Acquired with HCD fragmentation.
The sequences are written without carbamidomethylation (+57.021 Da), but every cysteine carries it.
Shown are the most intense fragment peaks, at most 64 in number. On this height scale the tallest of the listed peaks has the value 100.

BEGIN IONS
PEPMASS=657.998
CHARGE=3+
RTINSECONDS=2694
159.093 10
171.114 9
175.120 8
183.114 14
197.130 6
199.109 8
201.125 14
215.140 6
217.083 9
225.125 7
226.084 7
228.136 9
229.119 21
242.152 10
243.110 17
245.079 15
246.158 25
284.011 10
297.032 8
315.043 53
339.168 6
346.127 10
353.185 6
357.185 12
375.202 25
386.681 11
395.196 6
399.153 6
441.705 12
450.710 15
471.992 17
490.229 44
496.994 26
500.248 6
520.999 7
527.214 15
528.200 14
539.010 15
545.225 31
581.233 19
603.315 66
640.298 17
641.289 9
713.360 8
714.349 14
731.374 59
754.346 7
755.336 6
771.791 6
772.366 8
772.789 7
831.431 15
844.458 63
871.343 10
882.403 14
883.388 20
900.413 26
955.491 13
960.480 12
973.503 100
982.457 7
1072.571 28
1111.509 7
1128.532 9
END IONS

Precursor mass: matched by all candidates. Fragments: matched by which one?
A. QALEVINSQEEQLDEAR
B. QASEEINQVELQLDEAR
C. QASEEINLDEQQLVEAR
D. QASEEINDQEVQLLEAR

B (QASEEINQVELQLDEAR). Number of matched b and y ions: 6 for A, 12 for B, 4 for C and 4 for D.

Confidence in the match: 0.99
Annotation: 973.50 is y8, 603.32 is y5, 844.46 is y7, 731.37 is y6, 490.23 is y4, 545.23 is b5, 1072.57 is y9, 900.41 is b8, 375.20 is y3, 246.16 is y2, 229.12 is internal VE, 883.39 is b8-NH3, 243.11 is internal NQ, 640.30 is b6-H2O, 245.08 is internal DE, 527.21 is b5-H2O, 201.13 is internal VE-CO, 714.35 is y6-NH3, 528.20 is b5-NH3, 882.40 is b8-H2O, 955.49 is y8-H2O, 242.15 is internal LQ, 346.13 is internal SEE, 1128.53 is b10, 217.08 is internal SE, 641.29 is b6-NH3, 228.14 is internal IN, 175.12 is y1, 713.36 is y6-H2O, 1111.51 is b10-NH3, 982.46 is b9-NH3, 754.35 is b7-H2O, 399.15 is b4-NH3